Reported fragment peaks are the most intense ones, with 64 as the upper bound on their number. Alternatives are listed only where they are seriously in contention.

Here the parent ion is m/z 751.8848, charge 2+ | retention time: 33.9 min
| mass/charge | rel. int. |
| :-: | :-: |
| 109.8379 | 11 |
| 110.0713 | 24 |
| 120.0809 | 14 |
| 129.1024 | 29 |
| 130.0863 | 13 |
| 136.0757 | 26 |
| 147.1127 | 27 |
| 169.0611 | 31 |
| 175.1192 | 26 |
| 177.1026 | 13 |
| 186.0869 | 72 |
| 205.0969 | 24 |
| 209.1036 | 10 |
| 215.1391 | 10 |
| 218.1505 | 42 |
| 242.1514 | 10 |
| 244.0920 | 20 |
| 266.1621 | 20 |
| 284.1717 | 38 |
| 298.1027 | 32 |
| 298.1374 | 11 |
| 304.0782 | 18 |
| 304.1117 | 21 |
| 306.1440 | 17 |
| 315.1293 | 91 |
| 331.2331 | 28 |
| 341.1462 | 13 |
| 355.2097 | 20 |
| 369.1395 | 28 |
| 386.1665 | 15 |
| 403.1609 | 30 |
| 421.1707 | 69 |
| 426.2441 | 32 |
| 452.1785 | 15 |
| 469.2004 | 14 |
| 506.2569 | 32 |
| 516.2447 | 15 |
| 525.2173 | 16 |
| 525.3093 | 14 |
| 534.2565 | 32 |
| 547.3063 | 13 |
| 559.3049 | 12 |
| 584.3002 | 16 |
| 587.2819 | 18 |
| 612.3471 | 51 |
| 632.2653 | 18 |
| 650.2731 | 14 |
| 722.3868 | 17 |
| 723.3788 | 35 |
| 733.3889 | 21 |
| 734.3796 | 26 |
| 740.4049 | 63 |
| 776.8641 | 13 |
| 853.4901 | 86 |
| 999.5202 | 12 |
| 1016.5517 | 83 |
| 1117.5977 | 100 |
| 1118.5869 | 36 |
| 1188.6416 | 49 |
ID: ANEATYLQSVAAHK
Assignment confidence: high, 99%
Calculated mass: 1501.7525 Da; Precursor mass error: +1.7 ppm; Intensity explained: 67%; Bonds covered: 12 of 13; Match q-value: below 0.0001; Measured neutral mass: 1501.755 Da; Order taken from the database: A1-N2
Fragment ions: 110.07 -> imm(H) | 129.10 -> y1-18 | 130.09 -> y1-17 | 136.08 -> imm(Y) | 147.11 -> y1 | 169.06 -> b2-17 | 186.09 -> b2 | 209.10 -> int. AH | 242.15 -> int. LQ | 244.09 -> int. NE | 266.16 -> y2-18 | 284.17 -> y2 | 298.10 -> b3-17 | 315.13 -> b3 | 355.21 -> y3 | 369.14 -> b4-17 | 386.17 -> b4 | 426.24 -> y4 | 469.20 -> b5-18 | 506.26 -> int. TYLQ | 525.31 -> y5 | 559.30 -> y10^2 | 612.35 -> y6 | 632.27 -> b6-18 | 650.27 -> b6 | 722.39 -> y7-18 | 723.38 -> y7-17 | 740.40 -> y7 | 853.49 -> y8 | 999.52 -> y9-17 | 1016.55 -> y9 | 1117.60 -> y10 | 1188.64 -> y11

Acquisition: Derived from Maribacter sp. MAR_2009_72. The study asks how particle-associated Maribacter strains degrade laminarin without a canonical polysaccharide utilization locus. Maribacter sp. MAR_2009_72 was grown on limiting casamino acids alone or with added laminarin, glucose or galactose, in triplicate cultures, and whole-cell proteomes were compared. Recorded for this sample: strain: MAR_2009_72 (DSM 29384); material: cells; medium: HaHa_100V with 0.3 g/L casamino acids; treatment: galactose; dose: 2 g/L; time: harvest at OD600 0.25. Protein cleavage by trypsin. Data were collected with HCD fragmentation on Q Exactive HF.